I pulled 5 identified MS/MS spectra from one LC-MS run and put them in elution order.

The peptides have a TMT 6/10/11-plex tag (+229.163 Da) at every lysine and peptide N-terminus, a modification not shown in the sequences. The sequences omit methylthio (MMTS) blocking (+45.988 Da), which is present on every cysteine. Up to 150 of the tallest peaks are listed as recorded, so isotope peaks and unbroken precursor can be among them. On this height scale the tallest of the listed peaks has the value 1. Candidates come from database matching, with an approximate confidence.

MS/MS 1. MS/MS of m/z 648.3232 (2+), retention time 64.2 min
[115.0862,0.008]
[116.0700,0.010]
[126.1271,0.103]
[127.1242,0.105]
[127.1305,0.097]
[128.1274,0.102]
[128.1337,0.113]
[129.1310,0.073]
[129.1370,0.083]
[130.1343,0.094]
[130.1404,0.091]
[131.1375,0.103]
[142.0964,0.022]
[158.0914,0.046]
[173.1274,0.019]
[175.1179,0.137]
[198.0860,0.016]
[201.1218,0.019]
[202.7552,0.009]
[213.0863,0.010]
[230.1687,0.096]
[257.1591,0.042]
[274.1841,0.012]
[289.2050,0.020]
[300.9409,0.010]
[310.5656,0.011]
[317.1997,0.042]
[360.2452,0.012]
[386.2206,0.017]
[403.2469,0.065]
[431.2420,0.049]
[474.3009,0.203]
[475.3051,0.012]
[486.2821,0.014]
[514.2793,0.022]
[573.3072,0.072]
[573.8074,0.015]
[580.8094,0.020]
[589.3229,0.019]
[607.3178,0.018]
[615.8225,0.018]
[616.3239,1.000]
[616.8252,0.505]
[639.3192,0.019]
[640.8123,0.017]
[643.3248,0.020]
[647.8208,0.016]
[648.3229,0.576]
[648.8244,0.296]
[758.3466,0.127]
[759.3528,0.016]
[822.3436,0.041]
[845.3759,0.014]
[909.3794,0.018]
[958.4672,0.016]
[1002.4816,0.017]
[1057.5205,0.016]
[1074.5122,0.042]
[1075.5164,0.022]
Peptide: SNM[Oxidation]EDSIVR
Certainty: secure, 99%
Theoretical neutral mass: 1294.6390 Da
Error: -5.5 ppm
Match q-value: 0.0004
Stretches of unproven order: M3-E4
Fragment assignments: 126.13 reporter, 127.12 reporter, 127.13 reporter, 128.13 reporter, 128.13 reporter, 129.13 reporter, 129.14 reporter, 130.13 reporter, 130.14 reporter, 131.14 reporter, 158.09 y1-NH3, 175.12 y1, 230.17 whole tag, 257.16 y2-NH3, 274.18 y2, 289.21 a1, 317.20 b1, 403.25 a2, 431.24 b2, 474.30 y4, 475.31 y4 isotope, 514.28 b3-CH4SO, 589.32 y5, 616.32 precursor-CH4SO++, 616.83 precursor-CH4SO++ isotope, 639.32 precursor-H2O++, 643.32 b4-CH4SO, 648.32 precursor++, 648.82 precursor++ isotope, 758.35 b5-CH4SO, 759.35 b5-CH4SO isotope, 822.34 b5, 845.38 b6-CH4SO, 909.38 b6, 958.47 b7-CH4SO

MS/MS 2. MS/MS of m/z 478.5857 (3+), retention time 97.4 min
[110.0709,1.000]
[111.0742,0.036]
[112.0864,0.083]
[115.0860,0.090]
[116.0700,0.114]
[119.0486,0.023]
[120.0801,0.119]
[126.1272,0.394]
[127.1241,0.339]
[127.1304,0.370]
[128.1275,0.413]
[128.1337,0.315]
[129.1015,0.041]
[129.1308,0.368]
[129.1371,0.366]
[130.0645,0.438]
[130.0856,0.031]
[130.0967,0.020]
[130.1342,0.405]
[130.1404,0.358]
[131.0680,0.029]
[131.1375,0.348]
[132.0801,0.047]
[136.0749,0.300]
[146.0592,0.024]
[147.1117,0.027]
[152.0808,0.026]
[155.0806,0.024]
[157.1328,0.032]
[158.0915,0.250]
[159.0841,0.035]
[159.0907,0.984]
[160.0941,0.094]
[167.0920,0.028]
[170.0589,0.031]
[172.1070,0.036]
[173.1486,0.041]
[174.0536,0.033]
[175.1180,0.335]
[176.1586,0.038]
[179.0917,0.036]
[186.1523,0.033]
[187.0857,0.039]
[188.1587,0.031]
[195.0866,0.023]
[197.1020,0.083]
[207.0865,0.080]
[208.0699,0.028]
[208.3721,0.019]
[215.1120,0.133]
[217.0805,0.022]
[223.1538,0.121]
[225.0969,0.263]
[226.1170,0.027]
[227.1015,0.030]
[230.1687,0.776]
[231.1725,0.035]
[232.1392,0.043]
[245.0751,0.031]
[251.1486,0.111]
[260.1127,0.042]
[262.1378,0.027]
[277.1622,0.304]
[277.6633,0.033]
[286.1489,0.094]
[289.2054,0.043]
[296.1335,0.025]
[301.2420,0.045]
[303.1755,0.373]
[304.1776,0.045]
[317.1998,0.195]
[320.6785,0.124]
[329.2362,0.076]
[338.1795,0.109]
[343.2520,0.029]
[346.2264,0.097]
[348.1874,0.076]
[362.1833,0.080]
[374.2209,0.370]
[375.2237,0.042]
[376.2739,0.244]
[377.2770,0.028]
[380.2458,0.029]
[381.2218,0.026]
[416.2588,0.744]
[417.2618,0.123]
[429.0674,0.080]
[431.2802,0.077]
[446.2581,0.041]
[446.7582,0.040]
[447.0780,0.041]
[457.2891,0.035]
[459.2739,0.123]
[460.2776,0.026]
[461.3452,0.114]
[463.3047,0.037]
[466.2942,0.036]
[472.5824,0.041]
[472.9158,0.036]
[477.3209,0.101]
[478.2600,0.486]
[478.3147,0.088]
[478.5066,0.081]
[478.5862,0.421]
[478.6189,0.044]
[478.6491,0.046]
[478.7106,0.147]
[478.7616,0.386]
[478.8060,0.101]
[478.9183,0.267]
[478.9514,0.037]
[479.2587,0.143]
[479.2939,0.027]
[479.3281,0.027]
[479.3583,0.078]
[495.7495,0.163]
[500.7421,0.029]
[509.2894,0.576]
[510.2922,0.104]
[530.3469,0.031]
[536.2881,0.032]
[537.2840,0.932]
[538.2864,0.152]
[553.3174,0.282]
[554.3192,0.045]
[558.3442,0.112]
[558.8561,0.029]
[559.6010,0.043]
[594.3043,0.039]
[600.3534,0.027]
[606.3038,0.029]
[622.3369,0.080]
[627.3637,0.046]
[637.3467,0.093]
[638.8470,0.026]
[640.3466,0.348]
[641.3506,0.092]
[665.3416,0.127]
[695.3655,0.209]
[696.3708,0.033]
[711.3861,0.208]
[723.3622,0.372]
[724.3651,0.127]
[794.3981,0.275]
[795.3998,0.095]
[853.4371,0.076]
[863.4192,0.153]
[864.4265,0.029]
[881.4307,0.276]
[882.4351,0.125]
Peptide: SGYWASHLAGR
Certainty: secure, 99%
Theoretical neutral mass: 1432.7414 Da
Error: -4.3 ppm
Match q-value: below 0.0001
Stretches of unproven order: none
Fragment assignments: 110.07 immonium H, 111.07 immonium H isotope, 112.09 immonium R-NH3, 126.13 reporter, 127.12 reporter, 127.13 reporter, 128.13 reporter, 128.13 reporter, 129.13 reporter, 129.14 reporter, 130.13 reporter, 130.14 reporter, 131.14 reporter, 136.07 immonium Y, 158.09 y1-NH3, 159.09 immonium W, 160.09 immonium W isotope, 175.12 y1, 197.10 internal SH-CO, 207.09 internal SH-H2O, 215.11 y2-NH3, 223.15 internal HL-CO, 225.10 internal SH, 230.17 whole tag, 231.17 whole tag isotope, 232.14 y2, 251.15 internal HL, 277.16 y5++, 277.66 y5++ isotope, 286.15 y3-NH3, 289.21 a1, 296.13 internal ASH, 303.18 y3, 304.18 y3 isotope, 317.20 b1, 320.68 y6++, 338.18 internal SHL, 346.23 a2, 374.22 b2, 375.22 b2 isotope, 416.26 y4, 417.26 y4 isotope, 472.58 precursor-H2O+++, 472.92 precursor-H2O+++ isotope, 478.59 precursor+++, 500.74 b7-H2O++, 509.29 a3, 510.29 a3 isotope, 536.29 y5-NH3, 537.28 b3, 538.29 b3 isotope, 553.32 y5, 554.32 y5 isotope, 622.34 y6-H2O, 640.35 y6, 641.35 y6 isotope, 695.37 a4, 696.37 a4 isotope, 711.39 y7, 723.36 b4, 724.37 b4 isotope, 794.40 b5, 795.40 b5 isotope, 853.44 a6, 863.42 b6-H2O, 864.43 b6-H2O isotope, 881.43 b6, 882.44 b6 isotope

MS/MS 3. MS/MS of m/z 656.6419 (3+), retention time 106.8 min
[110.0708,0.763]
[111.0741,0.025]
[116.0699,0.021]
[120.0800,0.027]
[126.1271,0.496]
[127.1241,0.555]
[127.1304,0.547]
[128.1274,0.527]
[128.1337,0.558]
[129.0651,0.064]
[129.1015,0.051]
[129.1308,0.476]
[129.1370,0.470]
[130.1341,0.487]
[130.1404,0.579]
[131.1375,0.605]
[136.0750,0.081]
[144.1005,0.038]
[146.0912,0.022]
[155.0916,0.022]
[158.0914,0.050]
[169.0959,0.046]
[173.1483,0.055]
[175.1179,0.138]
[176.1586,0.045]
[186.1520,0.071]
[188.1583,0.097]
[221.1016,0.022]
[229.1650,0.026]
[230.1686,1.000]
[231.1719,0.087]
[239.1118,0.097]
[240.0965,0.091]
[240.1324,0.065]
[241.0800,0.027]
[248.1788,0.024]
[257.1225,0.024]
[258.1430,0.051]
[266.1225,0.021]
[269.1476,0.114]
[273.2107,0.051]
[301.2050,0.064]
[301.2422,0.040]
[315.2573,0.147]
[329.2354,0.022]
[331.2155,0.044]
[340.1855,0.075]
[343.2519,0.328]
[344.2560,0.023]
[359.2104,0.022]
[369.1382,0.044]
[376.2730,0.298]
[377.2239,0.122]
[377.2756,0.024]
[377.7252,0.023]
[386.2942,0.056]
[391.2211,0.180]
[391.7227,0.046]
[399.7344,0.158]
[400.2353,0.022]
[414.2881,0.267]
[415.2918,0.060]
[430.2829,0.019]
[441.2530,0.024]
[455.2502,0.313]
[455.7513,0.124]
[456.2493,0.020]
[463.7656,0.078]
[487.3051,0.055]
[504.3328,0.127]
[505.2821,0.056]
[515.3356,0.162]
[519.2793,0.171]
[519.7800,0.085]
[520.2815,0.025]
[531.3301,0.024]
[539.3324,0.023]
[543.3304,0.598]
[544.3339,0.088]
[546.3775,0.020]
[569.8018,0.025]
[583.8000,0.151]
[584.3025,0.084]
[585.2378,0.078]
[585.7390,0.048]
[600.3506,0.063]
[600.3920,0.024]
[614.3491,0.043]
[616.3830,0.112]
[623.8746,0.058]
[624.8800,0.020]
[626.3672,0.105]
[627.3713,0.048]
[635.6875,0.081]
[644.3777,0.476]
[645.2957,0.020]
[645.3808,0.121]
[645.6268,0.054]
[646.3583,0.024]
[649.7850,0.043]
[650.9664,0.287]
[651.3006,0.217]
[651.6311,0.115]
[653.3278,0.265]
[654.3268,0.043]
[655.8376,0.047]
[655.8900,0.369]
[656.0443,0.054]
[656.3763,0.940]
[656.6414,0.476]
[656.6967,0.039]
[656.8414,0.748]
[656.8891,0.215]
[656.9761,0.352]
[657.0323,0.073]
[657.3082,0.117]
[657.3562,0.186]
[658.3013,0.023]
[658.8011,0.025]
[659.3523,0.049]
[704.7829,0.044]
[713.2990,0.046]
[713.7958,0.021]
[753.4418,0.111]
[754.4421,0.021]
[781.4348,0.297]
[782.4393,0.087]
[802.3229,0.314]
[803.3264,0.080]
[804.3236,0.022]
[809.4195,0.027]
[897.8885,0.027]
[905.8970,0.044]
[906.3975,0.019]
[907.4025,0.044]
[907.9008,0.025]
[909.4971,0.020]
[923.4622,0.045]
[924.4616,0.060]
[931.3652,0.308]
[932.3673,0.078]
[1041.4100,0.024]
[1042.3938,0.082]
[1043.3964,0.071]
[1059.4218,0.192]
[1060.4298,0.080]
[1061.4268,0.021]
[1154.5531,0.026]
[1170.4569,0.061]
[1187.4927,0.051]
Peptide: LAETHQQECCQK
Certainty: secure, 99%
Theoretical neutral mass: 1966.9139 Da
Error: -5.1 ppm
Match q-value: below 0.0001
Stretches of unproven order: none
Fragment assignments: 110.07 immonium H, 111.07 immonium H isotope, 126.13 reporter, 127.12 reporter, 127.13 reporter, 128.13 reporter, 128.13 reporter, 129.13 reporter, 129.14 reporter, 130.13 reporter, 130.14 reporter, 131.14 reporter, 221.10 internal TH-H2O, 230.17 whole tag, 231.17 whole tag isotope, 239.11 internal TH, 257.12 internal QQ, 266.12 internal HQ, 315.26 a1, 343.25 b1, 344.26 b1 isotope, 376.27 y1, 377.28 y1 isotope, 386.29 a2, 391.22 b5++, 391.72 b5++ isotope, 414.29 b2, 415.29 b2 isotope, 455.25 b6++, 455.75 b6++ isotope, 456.25 b6++ 2nd isotope, 487.31 y2-NH3, 504.33 y2, 515.34 a3, 519.28 b7++, 519.78 b7++ isotope, 520.28 b7++ 2nd isotope, 543.33 b3, 544.33 b3 isotope, 583.80 b8++, 584.30 b8++ isotope, 585.24 y7-H2O++, 585.74 y7-H2O++ isotope, 616.38 a4, 626.37 b4-H2O, 627.37 b4-H2O isotope, 644.38 b4, 645.38 b4 isotope, 649.79 b9-NH3++, 650.97 precursor-NH3+++, 651.30 precursor-NH3+++ isotope, 651.63 precursor-NH3+++ 2nd isotope, 653.33 y3, 654.33 y3 isotope, 656.64 precursor+++, 658.30 b9++, 658.80 b9++ isotope, 704.78 y9-NH3++, 713.30 y9++, 713.80 y9++ isotope, 753.44 a5, 754.44 a5 isotope, 781.43 b5, 782.44 b5 isotope, 802.32 y4, 803.33 y4 isotope, 804.32 y4 2nd isotope, 909.50 b6, 931.37 y5, 932.37 y5 isotope, 1041.41 y6-H2O, 1042.39 y6-NH3, 1043.40 y6-NH3 isotope, 1059.42 y6, 1060.43 y6 isotope, 1061.43 y6 2nd isotope, 1170.46 y7-NH3

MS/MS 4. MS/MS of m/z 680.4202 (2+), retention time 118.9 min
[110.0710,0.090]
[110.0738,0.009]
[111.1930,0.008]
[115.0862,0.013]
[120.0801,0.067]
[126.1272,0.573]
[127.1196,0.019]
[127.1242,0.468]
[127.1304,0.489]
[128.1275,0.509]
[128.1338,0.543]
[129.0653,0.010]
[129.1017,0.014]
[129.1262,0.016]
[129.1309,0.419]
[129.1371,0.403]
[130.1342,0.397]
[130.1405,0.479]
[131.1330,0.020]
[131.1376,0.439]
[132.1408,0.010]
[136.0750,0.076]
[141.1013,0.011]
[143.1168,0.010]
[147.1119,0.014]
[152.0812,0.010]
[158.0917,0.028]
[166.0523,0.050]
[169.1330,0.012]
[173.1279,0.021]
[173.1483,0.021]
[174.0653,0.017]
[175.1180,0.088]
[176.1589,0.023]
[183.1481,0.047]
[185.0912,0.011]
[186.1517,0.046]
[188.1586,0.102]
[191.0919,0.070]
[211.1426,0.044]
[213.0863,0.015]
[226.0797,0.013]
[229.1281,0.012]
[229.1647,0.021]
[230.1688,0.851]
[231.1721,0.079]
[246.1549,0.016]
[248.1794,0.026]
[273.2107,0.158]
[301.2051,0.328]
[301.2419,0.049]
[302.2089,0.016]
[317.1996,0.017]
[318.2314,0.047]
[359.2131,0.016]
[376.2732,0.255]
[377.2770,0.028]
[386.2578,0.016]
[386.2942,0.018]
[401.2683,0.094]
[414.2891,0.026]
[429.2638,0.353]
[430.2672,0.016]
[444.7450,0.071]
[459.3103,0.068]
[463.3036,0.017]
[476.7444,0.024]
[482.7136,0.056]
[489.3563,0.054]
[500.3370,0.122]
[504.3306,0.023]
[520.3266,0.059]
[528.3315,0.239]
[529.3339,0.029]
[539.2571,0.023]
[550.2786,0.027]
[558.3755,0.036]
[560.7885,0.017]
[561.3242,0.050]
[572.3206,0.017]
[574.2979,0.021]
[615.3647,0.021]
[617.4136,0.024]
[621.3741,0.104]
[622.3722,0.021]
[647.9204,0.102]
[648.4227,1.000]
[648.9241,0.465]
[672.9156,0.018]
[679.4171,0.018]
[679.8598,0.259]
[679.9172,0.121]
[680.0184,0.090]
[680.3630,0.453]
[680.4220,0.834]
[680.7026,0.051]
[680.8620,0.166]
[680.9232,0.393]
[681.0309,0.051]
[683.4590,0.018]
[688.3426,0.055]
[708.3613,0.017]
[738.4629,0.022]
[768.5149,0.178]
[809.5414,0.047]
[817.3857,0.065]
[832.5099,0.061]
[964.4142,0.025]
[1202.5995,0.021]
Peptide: AQVPLVM[Oxidation]K
Certainty: probable, 95%
Theoretical neutral mass: 1358.8361 Da
Error: -7.6 ppm
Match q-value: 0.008
Stretches of unproven order: P4-L5, V6-M7
Fragment assignments: 126.13 reporter, 127.12 reporter, 127.12 reporter, 127.13 reporter, 128.13 reporter, 128.13 reporter, 129.13 reporter, 129.13 reporter, 129.14 reporter, 130.13 reporter, 130.14 reporter, 131.13 reporter, 131.14 reporter, 132.14 reporter isotope, 230.17 whole tag, 231.17 whole tag isotope, 273.21 a1, 301.21 b1, 302.21 b1 isotope, 376.27 y1, 377.28 y1 isotope, 401.27 a2, 429.26 b2, 430.27 b2 isotope, 459.31 y2-CH4SO, 500.34 a3, 528.33 b3, 529.33 b3 isotope, 558.38 y3-CH4SO, 648.42 precursor-CH4SO++, 648.92 precursor-CH4SO++ isotope, 680.42 precursor++, 680.92 precursor++ isotope, 738.46 b5, 768.51 y5-CH4SO, 832.51 y5

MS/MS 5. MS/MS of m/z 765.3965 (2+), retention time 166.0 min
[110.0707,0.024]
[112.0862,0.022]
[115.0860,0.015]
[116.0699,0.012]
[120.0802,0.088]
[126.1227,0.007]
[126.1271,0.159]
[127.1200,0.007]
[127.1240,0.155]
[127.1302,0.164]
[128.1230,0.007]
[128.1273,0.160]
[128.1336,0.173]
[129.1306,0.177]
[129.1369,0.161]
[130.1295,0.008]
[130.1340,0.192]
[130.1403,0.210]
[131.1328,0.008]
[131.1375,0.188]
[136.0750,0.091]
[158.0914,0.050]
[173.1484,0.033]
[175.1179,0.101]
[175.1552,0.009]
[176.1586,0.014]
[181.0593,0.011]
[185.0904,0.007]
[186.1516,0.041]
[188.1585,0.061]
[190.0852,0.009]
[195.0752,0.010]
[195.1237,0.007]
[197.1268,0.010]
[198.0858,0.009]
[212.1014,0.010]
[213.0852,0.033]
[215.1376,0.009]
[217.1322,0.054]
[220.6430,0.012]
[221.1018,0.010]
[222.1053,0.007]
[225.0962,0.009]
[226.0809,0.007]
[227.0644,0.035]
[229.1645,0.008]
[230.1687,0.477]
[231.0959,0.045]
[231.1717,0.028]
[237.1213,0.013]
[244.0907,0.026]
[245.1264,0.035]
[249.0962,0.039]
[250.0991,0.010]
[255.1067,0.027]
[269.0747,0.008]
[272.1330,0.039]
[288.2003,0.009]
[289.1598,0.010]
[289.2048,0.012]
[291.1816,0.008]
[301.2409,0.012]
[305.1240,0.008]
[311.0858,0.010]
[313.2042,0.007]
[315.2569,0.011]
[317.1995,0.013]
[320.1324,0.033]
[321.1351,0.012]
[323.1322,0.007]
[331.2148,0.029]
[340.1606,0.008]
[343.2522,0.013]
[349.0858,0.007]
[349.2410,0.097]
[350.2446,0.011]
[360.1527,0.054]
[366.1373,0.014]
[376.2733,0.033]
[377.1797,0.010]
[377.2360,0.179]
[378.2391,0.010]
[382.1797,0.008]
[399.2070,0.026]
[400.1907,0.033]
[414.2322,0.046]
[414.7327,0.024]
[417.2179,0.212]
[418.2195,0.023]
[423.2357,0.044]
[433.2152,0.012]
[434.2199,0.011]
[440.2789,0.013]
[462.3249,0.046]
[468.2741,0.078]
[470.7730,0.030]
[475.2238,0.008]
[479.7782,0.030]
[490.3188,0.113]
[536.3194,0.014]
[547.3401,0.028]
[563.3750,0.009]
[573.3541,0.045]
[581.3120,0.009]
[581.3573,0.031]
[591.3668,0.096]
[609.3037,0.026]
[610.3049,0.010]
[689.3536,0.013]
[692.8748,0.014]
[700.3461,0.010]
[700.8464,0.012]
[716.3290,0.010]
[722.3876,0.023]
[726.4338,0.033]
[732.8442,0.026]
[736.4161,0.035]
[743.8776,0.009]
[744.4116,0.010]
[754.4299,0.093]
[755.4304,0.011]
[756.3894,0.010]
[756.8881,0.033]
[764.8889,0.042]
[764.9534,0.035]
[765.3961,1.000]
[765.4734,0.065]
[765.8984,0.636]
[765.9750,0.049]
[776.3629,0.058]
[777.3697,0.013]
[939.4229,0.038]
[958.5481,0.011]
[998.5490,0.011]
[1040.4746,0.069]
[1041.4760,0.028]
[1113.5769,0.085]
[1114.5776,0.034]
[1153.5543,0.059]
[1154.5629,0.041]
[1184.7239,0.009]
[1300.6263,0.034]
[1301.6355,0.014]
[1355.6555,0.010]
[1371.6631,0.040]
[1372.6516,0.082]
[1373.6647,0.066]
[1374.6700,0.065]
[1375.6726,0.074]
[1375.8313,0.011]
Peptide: FITYPFDQNR
Certainty: secure, 99%
Theoretical neutral mass: 1528.7877 Da
Error: -6.1 ppm
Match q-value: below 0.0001
Stretches of unproven order: none
Fragment assignments: 112.09 immonium R-NH3, 120.08 immonium F, 126.12 reporter, 126.13 reporter, 127.12 reporter, 127.12 reporter, 127.13 reporter, 128.12 reporter, 128.13 reporter, 128.13 reporter, 129.13 reporter, 129.14 reporter, 130.13 reporter, 130.13 reporter, 130.14 reporter, 131.13 reporter, 131.14 reporter, 136.08 immonium Y, 158.09 y1-NH3, 175.12 y1, 197.13 internal IT-H2O, 215.14 internal IT, 217.13 internal PF-CO, 230.17 whole tag, 231.17 whole tag isotope, 244.09 internal DQ, 245.13 internal PF, 272.13 y2-NH3, 289.16 y2, 340.16 y5++, 349.24 a1, 350.24 a1 isotope, 360.15 internal PFD, 377.24 b1, 378.24 b1 isotope, 399.21 y3-H2O, 400.19 y3-NH3, 417.22 y3, 418.22 y3 isotope, 462.32 a2, 490.32 b2, 563.38 a3, 573.35 b3-H2O, 591.37 b3, 726.43 a4, 736.42 b4-H2O, 754.43 b4, 755.43 b4 isotope, 756.39 precursor-H2O++, 756.89 precursor-NH3++, 765.40 precursor++, 765.90 precursor++ isotope, 776.36 y6, 777.37 y6 isotope, 939.42 y7, 998.55 b6, 1040.47 y8, 1041.48 y8 isotope, 1113.58 b7, 1114.58 b7 isotope, 1153.55 y9, 1154.56 y9 isotope

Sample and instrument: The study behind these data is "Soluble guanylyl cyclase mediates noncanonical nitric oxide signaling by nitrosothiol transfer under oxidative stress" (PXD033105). The study covers Mus musculus and Rattus norvegicus. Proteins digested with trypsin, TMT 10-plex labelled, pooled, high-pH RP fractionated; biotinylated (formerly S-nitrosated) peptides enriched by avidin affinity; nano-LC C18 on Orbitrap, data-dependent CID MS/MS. The digestion used trypsin. The mass spectrometer was Q Exactive HF.